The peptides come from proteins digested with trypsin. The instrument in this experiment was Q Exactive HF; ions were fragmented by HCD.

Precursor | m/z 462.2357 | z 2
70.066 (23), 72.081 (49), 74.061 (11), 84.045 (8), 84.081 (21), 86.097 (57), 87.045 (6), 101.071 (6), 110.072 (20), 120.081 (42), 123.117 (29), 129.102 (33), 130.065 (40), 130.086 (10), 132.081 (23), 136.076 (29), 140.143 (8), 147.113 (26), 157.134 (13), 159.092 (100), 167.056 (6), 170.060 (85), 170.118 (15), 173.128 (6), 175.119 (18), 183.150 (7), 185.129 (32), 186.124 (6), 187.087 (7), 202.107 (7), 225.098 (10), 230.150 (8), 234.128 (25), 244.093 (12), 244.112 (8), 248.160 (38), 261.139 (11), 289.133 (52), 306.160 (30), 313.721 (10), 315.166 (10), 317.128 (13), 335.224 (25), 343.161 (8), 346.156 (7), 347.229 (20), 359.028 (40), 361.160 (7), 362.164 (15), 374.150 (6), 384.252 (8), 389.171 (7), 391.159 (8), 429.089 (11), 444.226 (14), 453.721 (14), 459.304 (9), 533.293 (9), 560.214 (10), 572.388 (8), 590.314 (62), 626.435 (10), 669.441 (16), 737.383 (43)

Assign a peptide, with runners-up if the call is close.
WFGADVTK
Match confidence: 0.99

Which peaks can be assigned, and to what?
72.081 Imm-V, 74.061 Imm-T, 84.081 Imm-K-17, 120.081 Imm-F, 129.102 y_1-18, 130.086 y_1-17, 147.113 y_1, 159.092 Imm-W, 230.150 y_2-18, 244.093 GAD internal, 248.160 y_2, 306.160 a_2, 343.161 GADV internal, 347.229 y_3, 391.159 FGAD internal, 453.721 precursor-17^2+, 533.293 y_5, 590.314 y_6, 737.383 y_7

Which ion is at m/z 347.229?
Peak m/z 347.229 -> y_3: the last 3 residues (VTK), charge 1+.

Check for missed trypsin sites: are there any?
No missed cleavages.

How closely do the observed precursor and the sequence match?
Expected m/z 462.2347; deviation +2.1 ppm.

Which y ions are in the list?
y1, y2, y3, y5, y6 and y7.